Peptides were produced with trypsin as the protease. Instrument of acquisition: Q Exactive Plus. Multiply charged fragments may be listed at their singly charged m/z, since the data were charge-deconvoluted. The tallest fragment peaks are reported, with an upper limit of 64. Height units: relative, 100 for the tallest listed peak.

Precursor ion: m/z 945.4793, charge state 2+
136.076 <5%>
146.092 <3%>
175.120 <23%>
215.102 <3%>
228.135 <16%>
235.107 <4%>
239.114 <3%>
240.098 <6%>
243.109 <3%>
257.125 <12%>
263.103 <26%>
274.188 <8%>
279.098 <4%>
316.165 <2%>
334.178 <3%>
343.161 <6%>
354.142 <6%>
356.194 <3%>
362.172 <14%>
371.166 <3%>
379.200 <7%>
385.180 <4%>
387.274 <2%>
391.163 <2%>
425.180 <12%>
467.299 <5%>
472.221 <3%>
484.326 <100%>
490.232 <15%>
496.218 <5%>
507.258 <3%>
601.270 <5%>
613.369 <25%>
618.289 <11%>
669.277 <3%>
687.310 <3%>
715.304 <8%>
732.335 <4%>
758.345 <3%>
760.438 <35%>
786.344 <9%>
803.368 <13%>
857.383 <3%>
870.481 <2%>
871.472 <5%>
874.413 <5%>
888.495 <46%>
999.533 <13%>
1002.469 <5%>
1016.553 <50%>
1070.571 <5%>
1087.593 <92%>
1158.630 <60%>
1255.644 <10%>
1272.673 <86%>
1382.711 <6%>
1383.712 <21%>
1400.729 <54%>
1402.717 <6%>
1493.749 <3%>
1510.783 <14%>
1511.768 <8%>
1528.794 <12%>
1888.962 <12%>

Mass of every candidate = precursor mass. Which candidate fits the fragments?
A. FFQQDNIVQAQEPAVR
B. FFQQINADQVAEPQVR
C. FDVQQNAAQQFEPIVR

Answer: C, FDVQQNAAQQFEPIVR. Matched b and y ions stand at 2 for A, 2 for B and 21 for C.

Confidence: confident
Peak assignments: 484.326 [y4]; 1087.593 [y9]; 1272.673 [y11]; 1158.630 [y10]; 1400.729 [y12]; 1016.553 [y8]; 888.495 [y7]; 760.438 [y6]; 263.103 [b2]; 613.369 [y5]; 175.120 [y1]; 1383.712 [y12-NH3]; 228.135 [internal-VQ]; 490.232 [b4]; 362.172 [b3]; 1510.783 [y13-H2O]; 803.368 [b7]; 999.533 [y8-NH3]; 1528.794 [y13]; 257.125 [internal-QQ]; 618.289 [b5]; 1255.644 [y11-NH3]; 786.344 [b7-NH3]; 274.188 [y2]; 1511.768 [y13-NH3]; 715.304 [b6-NH3]; 343.161 [internal-DVQ]; 1382.711 [y12-H2O]; 467.299 [y4-NH3]; 874.413 [b8]; 1070.571 [y9-NH3]; 871.472 [y7-NH3]; 1002.469 [b9]; 385.180 [internal-QNAA]; 235.107 [a2]; 732.335 [b6]; 243.109 [internal-QN]; 472.221 [b4-H2O]; 857.383 [b8-NH3]; 215.102 [internal-DV]; 356.194 [internal-VQQ]; 371.166 [internal-QQN]; 334.178 [a3]; 387.274 [y3]; 870.481 [y7-H2O]